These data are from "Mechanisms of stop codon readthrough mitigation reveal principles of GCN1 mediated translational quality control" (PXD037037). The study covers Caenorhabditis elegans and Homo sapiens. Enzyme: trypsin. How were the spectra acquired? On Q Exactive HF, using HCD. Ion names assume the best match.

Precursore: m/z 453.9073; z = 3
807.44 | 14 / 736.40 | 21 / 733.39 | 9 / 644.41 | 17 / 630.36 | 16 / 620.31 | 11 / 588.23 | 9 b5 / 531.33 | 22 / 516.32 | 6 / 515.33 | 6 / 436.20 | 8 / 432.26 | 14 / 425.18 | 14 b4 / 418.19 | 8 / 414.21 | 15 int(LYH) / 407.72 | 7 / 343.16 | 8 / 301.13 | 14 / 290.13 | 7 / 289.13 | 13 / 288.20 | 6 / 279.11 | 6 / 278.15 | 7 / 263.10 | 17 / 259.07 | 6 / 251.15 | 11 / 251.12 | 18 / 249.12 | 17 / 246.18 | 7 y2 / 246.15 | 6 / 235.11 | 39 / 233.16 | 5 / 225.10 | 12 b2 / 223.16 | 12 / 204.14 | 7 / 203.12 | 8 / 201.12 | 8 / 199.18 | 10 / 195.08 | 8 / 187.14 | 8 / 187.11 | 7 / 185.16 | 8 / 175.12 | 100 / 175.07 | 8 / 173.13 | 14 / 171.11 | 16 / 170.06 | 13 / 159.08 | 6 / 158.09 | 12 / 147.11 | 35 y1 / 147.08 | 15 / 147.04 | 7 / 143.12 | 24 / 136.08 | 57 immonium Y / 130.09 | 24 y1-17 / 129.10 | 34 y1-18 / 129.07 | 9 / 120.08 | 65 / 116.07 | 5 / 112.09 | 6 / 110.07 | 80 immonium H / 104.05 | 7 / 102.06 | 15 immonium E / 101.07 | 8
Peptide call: HSAEYLYHIVK [0.99]
Elemental formula: C64H94N16O17
Calculated mass: 1358.6983 Da
Precursor error: +1.3 ppm
Intensity explained: 29%
Bond coverage: 5 of 10
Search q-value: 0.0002
Species: Caenorhabditis elegans
Observed mass: 1358.700 Da
Order not fixed by the main ion series: H1-S2, A3-E4, L6-I9